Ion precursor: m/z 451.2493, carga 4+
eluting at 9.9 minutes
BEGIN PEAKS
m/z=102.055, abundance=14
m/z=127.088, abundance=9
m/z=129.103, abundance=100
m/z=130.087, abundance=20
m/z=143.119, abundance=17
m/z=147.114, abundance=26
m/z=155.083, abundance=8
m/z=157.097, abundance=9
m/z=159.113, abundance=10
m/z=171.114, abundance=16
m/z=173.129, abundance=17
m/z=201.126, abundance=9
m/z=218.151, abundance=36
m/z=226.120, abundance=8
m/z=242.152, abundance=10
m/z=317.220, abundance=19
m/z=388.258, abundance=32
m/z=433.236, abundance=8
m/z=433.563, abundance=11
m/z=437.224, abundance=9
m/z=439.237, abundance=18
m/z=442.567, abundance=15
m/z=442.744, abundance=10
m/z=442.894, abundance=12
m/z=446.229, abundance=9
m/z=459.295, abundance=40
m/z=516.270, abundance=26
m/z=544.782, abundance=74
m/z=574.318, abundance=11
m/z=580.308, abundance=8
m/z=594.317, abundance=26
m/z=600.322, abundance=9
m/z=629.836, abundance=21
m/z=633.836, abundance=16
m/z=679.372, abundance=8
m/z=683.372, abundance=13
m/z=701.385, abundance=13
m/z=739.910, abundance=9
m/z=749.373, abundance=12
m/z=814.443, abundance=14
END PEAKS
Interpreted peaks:
y1-H2O: 129.103
y1-NH3: 130.087
y1: 147.114
b3-H2O++: 157.097
y3++: 159.113
y2-NH3: 201.126
y2: 218.151
internal AAV: 242.152
y3: 317.220
y4: 388.258
b4: 446.229
y5: 459.295
b5: 574.318
b11++: 580.308
y9: 814.443
Candidates:
1. KTTDKLDSVGNT(-h2o)TAAVAK, low
2. KTTDKLDSVGNTT(-h2o)AAVAK, low
Protein match: Putative K(+)-stimulated pyrophosphate-energized sodium pump (hppA, A0A8S0VVN1); Location: 444-461; Taxon: Acididesulfobacillus acetoxydans

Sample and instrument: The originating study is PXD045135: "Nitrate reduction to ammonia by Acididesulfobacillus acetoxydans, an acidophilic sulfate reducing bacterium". The sample material stems from Acididesulfobacillus acetoxydans. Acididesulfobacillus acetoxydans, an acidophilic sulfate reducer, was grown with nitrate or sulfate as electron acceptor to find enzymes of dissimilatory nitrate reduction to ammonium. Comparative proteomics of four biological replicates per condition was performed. Conditions of this sample: strain: DSM 29876; material: cells; medium: anoxic basal medium with glycerol and yeast extract; time: mid-exponential phase; treatment: sulfate as electron acceptor (20 mM sulfate). The enzyme used for digestion was trypsin. Instrument: Orbitrap Exploris 480, HCD.